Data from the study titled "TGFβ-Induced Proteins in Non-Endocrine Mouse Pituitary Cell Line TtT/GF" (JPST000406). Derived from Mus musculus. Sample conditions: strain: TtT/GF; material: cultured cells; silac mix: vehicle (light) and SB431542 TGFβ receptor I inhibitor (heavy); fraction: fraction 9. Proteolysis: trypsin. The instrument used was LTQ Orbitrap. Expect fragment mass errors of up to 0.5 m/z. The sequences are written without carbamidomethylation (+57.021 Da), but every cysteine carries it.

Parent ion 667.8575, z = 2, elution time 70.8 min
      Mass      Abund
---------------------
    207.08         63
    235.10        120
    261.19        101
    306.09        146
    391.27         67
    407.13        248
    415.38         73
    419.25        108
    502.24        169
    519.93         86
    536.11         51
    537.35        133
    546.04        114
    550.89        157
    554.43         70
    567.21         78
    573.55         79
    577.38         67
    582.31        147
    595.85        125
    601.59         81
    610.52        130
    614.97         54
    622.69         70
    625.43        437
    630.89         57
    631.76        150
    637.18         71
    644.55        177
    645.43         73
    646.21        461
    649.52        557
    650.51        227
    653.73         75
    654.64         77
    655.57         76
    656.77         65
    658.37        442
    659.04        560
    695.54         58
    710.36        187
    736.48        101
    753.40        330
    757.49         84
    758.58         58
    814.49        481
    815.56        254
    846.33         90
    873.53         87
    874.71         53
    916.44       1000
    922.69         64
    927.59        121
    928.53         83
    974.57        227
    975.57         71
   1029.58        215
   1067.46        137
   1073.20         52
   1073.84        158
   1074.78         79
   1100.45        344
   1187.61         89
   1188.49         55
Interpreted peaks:
y3 +FDK[Label:13C(6)] 415.38
y5 +PL 625.43
y6 +Q 753.40
y7 +Y 916.44
y8 +L 1029.58
y9 +A 1100.45
y9++ 550.89
b2 +YA 235.10
b3 +A 306.09
b4 +L 419.25
b5 +Y 582.31
b6 +Q 710.36
b9 +PLF 1067.46
y10-H2O++ 577.38
a2 207.08
a4 391.27
precursor-H2O++ 659.04
Leading candidate: YAALYQPLFDK[Label:13C(6)]
Confidence: almost certain
Next best: none
Modifications: a heavy SILAC label on K11
Precursor error: -0.7 ppm
Protein match: Nucleosome assembly protein 1-like 4 (Nap1l4, Q78ZA7)
Residues: 95-105
Protein's organism: Mus musculus
Neutral mass: 1333.700 Da
Order taken from the database: Y1-A2, P7-L8, D10-K11